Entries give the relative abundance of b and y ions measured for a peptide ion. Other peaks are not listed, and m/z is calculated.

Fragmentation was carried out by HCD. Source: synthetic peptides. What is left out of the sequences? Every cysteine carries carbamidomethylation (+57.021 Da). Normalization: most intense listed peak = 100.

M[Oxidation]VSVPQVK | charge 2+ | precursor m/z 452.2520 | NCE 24
147.1128[9] "y1"
236.1499[3] "y4++"
246.1812[5] "y2"
247.1111[40] "b2"
334.1431[7] "b3"
433.2115[3] "b4"
471.2926[67] "y4"
570.3610[12] "y5"
657.3930[100] "y6"
756.4614[9] "y7"

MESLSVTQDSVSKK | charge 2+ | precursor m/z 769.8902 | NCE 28
147.1128[13] "y1"
261.0904[42] "b2"
275.2078[4] "y2"
348.1224[42] "b3"
362.2398[19] "y3"
539.7906[11] "y10++"
548.2385[8] "b5"
548.3402[16] "y5"
596.3326[19] "y11++"
639.8486[76] "y12++"
663.3672[13] "y6"
704.3699[14] "y13++"
791.4258[19] "y7"
892.4734[87] "y8"
991.5419[42] "y9"
1078.5739[100] "y10"
1191.6580[14] "y11"
1278.6899[42] "y12"

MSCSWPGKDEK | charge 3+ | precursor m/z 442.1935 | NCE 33
147.1128[32] "y1"
219.0798[5] "b2"
260.1423[2] "y4++"
276.1554[18] "y2"
337.1794[12] "y6++"
391.1823[10] "y3"
430.2191[2] "y7++"
519.2773[5] "y4"
553.7504[8] "y9++"
576.2988[18] "y5"
597.2664[10] "y10++"
673.3515[100] "y6"
859.4308[11] "y7"
946.4629[13] "y8"

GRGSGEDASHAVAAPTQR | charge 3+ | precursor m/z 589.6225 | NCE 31
175.1190[5] "y1"
214.1299[1] "b2"
251.1426[1] "y4++"
271.1513[1] "b3"
272.6273[1] "b6++"
303.1775[1] "y2"
330.1408[1] "b7++"
365.6594[1] "b8++"
404.2252[1] "y3"
409.1754[1] "b9++"
475.7620[17] "y9++"
477.7048[72] "b10++"
501.2780[29] "y4"
513.2234[100] "b11++"
519.2780[3] "y10++"
544.2474[3] "b6"
554.7965[7] "y11++"
562.7576[38] "b12++"
572.3151[27] "y5"
598.2762[27] "b13++"
612.3100[2] "y12++"
633.7947[12] "b14++"
643.3522[68] "y6"
659.2744[20] "b7"
705.3420[1] "y14++"
730.3115[9] "b8"
732.8449[1] "b16++"
742.4206[63] "y7"
777.3688[3] "y16++"
796.8742[1] "b17++"
813.4577[49] "y8"
817.3435[41] "b9"
950.5167[2] "y9"
954.4024[2] "b10"
1025.4395[1] "b11"
1037.5487[1] "y10"
1266.5822[1] "b14"

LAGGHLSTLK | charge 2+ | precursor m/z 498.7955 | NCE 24
147.1128[17] "y1"
185.1284[30] "b2"
242.1499[3] "b3"
260.1969[3] "y2"
299.1714[3] "b4"
349.7134[6] "y6++"
361.2445[3] "y3"
378.2242[3] "y7++"
406.7349[74] "y8++"
436.2303[4] "b5"
442.2534[100] "y9++"
448.2766[10] "y4"
549.3143[9] "b6"
561.3607[11] "y5"
636.3464[3] "b7"
698.4196[8] "y6"
737.3940[7] "b8"
755.4410[6] "y7"
812.4625[76] "y8"
850.4781[11] "b9"
883.4996[25] "y9"

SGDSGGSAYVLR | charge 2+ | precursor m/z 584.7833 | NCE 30
145.0608[35] "b2"
175.1190[14] "y1"
260.0877[53] "b3"
288.2030[16] "y2"
347.1198[13] "b4"
387.2714[16] "y3"
404.1412[6] "b5"
461.1627[1] "b6"
541.2673[1] "y11++"
548.1947[1] "b7"
550.3348[28] "y4"
619.2318[1] "b8"
621.3719[34] "y5"
708.4039[33] "y6"
765.4254[61] "y7"
782.2952[1] "b9"
822.4468[100] "y8"
909.4789[61] "y9"
1024.5059[16] "y10"
1081.5272[3] "y11"

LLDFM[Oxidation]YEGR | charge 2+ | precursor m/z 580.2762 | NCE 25
175.1190[1] "y1"
227.1754[33] "b2"
232.1404[8] "y2"
336.1445[1] "y5++"
342.2024[17] "b3"
361.1830[4] "y3"
409.6787[5] "y6++"
467.1922[8] "y7++"
489.2708[2] "b4"
523.7342[15] "y8++"
524.2463[19] "y4"
636.3062[2] "b5"
671.2817[17] "y5"
799.3695[1] "b6"
818.3502[22] "y6"
928.4121[1] "b7"
933.3771[100] "y7"
985.4335[1] "b8"
1046.4612[12] "y8"

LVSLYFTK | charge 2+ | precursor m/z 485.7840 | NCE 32
147.1128[10] "y1"
213.1598[25] "b2"
248.1605[20] "y2"
300.1918[7] "b3"
395.2289[25] "y3"
558.2922[29] "y4"
671.3763[10] "y5"
758.4083[100] "y6"
857.4767[22] "y7"

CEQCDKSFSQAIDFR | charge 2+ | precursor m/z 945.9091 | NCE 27
175.1190[5] "y1"
290.0805[16] "b2"
322.1874[100] "y2"
418.1391[22] "b3"
437.2143[18] "y3"
550.2984[4] "y4"
578.1697[6] "b4"
621.3355[14] "y5"
693.1967[17] "b5"
737.3432[7] "y12++"
801.3725[25] "y13++"
821.2916[6] "b6"
836.4261[31] "y7"
908.3237[7] "b7"
983.4945[21] "y8"
1070.5265[36] "y9"
1198.6215[16] "y10"
1313.6484[19] "y11"
1454.6039[7] "b12"
1473.6791[14] "y12"
1569.6309[42] "b13"

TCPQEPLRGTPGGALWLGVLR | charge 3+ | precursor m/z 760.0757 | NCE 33
175.1190[4] "y1"
262.0856[17] "b2"
288.2030[1] "y2"
372.2318[1] "y6++"
387.2714[1] "y3"
428.7738[1] "y7++"
444.2929[8] "y4"
557.3770[8] "y5"
569.8402[3] "y11++"
616.2396[1] "b5"
711.8433[1] "b14++"
726.9254[1] "y14++"
743.4563[10] "y6"
831.9938[24] "y16++"
856.5403[3] "y7"
896.5151[15] "y17++"
927.5775[1] "y8"
960.5443[9] "y18++"
984.5989[1] "y9"
1009.0707[100] "y19++"
1041.6204[2] "y10"
1089.0861[1] "y20++"
1138.6731[6] "y11"
1239.7208[1] "y12"
1296.7423[2] "y13"
1422.6794[1] "b14"
1535.7634[1] "b15"

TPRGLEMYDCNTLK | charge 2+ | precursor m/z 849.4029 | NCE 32
147.1128[100] "y1"
260.1969[61] "y2"
361.2445[32] "y3"
475.2875[19] "y4"
525.3143[21] "b5"
532.2475[32] "b9++"
635.3181[56] "y5"
654.3569[35] "b6"
669.2843[11] "b11++"
719.8081[22] "b12++"
750.3451[25] "y6"
785.3975[63] "b7"
948.4608[38] "b8"
1063.4877[94] "b9"
1223.5183[26] "b10"
1337.5613[22] "b11"

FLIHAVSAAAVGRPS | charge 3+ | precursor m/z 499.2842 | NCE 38
106.0499[1] "y1"
203.1026[25] "y2"
256.1550[1] "b4++"
258.1505[5] "y5++"
261.1598[6] "b2"
291.6736[1] "b5++"
293.6690[1] "y6++"
329.1876[2] "y7++"
341.2078[1] "b6++"
359.2037[2] "y3"
374.2438[1] "b3"
384.7238[1] "b7++"
416.2252[100] "y4"
420.2423[1] "b8++"
491.2794[1] "b10++"
511.3027[13] "b4"
515.2936[61] "y5"
561.8044[1] "y12++"
569.3244[1] "b12++"
582.3398[22] "b5"
586.3307[48] "y6"
618.3464[1] "y13++"
657.3679[15] "y7"
681.4083[13] "b6"
728.4050[3] "y8"
768.4403[9] "b7"
815.4370[4] "y9"
839.4774[7] "b8"
910.5145[7] "b9"
914.5054[1] "y10"
981.5516[2] "b10"
985.5425[2] "y11"

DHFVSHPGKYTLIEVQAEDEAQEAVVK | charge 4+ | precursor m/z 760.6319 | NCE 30
147.1128[84] "y1"
173.1284[15] "y3++"
246.1812[38] "y2"
253.0931[100] "b2"
345.2496[33] "y3"
400.1616[46] "b3"
416.2867[19] "y4"
542.2755[19] "b14+++"
545.3293[19] "y5"
575.2983[11] "b15+++"
617.9844[17] "b16+++"
635.3042[35] "b11++"
673.3879[37] "y6"
691.8462[28] "b12++"
723.0200[19] "b19+++"
744.4250[57] "y7"
748.3882[47] "b13++"
812.9095[85] "b14++"
862.4437[48] "b15++"
873.4677[43] "y8"
988.4946[77] "y9"
1026.5129[36] "b18++"
1117.5371[84] "y10"
1188.5742[84] "y11"